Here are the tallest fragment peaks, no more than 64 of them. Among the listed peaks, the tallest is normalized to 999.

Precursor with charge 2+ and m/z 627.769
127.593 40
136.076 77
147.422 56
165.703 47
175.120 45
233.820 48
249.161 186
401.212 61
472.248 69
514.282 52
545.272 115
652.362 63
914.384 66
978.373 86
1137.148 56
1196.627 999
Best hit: LYEM[Oxidation]DDAPER
Estimated confidence: fairly confident
Modified residues: oxidation on M4
Molecular formula: C52H79N13O21S
Intensity explained: 29%
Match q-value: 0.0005
Assigned peaks: 136.076: Imm-Y; 175.120: y1; 249.161: a2; 401.212: y3; 472.248: y4; 914.384: y8-CH4SO; 978.373: y8

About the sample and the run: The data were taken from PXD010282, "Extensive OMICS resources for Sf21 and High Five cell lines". The study's record names Spodoptera frugiperda and Trichoplusia ni. Sample details: strain: High Five; material: cells; extract: tryptic peptides, high pH reversed-phase prefractionated; method: MaxQuant Andromeda peak list, HCD FTMS. Enzyme used for proteolysis: trypsin. Charge deconvolution was applied to those fragments whose charge was readable.